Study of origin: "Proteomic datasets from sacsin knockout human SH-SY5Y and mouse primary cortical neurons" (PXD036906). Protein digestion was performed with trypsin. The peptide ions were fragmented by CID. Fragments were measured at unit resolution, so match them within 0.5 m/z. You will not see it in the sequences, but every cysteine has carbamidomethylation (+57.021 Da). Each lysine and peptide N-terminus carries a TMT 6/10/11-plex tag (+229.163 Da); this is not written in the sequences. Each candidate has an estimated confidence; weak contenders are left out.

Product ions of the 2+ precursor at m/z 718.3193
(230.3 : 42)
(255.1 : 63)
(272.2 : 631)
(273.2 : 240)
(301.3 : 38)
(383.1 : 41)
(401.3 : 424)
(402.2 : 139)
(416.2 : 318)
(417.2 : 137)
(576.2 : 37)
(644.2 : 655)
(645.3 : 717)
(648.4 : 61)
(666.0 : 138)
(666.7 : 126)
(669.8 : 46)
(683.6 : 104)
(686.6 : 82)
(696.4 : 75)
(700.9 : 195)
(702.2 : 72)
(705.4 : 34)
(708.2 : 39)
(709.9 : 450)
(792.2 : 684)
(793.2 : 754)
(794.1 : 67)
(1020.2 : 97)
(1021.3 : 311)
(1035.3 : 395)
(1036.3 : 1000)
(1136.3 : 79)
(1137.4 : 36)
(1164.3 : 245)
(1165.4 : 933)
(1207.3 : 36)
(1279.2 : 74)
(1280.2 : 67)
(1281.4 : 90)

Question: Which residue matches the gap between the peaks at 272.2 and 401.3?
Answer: The spacing comes out at 129.1. That corresponds to glutamate (E), residue mass 129.0.

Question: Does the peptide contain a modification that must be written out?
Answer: Nope.

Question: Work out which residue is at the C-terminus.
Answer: The residue is arginine (R).

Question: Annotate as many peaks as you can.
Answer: 272.2 y2 +PR; 401.3 y3 +E; 644.2 y6 +GAD; 1020.2 y9 +CTD; 301.3 b1 +A; 416.2 b2 +D; 576.2 b3 +C; 792.2 b5 +TD; 1035.3 b8 +GAD; 1164.3 b9 +E; 255.1 y2-NH3; 383.1 y3-H2O; 1136.3 a9; 402.2 y3 13C

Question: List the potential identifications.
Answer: {"ADCTDGADEPR": "very strong, 99%"}

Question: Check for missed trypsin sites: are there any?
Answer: Missed sites: 0.

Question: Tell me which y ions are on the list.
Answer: y2, y3, y6 and y9.

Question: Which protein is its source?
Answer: Predicted gene, 19410 (Gm19410, A0A140LJC7), residues 210 to 220.

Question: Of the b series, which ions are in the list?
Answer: b1, b2, b3, b5, b8 and b9.